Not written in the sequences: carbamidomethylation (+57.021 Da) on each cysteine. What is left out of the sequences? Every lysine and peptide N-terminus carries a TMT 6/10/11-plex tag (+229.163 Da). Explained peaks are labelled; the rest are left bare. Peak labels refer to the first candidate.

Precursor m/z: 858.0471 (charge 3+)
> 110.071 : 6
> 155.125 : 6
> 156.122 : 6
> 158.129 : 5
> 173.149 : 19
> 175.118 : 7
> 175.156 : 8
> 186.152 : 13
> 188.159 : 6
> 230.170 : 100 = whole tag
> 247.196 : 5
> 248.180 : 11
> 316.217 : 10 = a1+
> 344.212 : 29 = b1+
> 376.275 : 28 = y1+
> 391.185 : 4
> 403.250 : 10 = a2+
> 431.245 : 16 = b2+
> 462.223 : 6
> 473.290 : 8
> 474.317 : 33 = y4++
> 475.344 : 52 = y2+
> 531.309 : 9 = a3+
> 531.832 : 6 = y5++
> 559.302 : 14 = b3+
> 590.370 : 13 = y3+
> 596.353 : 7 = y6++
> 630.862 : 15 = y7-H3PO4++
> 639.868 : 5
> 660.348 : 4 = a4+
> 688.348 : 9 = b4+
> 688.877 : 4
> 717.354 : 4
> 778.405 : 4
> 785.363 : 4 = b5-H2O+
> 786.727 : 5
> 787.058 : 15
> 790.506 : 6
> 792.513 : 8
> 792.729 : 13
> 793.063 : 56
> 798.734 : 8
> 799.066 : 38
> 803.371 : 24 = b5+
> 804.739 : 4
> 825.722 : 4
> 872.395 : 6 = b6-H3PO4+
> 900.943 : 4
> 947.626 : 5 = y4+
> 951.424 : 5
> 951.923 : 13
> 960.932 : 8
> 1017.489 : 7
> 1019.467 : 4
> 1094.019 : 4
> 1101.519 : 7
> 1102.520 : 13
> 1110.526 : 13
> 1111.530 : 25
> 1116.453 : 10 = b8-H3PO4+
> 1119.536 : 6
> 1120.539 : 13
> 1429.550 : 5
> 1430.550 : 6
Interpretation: NSQEDS[+79.9663]EDS[+79.9663]EDKDVK
Confidence in the match: 0.99
Could also be: n/a
PTMs: phosphorylation on S6 and phosphorylation on S9
Precursor mass error: -1.6 ppm
Explained intensity: 49%
Bonds covered: 11 of 14
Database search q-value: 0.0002
From protein: Nuclear ubiquitous casein and cyclin-dependent kinase substrate 1 (NUCKS1, Q9H1E3)
Position in protein: 53-67
Organism: Homo sapiens
Residues whose order the peaks leave open: S6-S9

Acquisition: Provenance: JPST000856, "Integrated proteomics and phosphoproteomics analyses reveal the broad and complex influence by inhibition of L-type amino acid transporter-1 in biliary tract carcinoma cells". Source organism: Homo sapiens. Sample details: strain: HuCCT1; material: biliary tract cancer cells; extract: IMAC phosphopeptide enrichment. The proteins were cleaved with trypsin. The spectra were recorded on Q Exactive.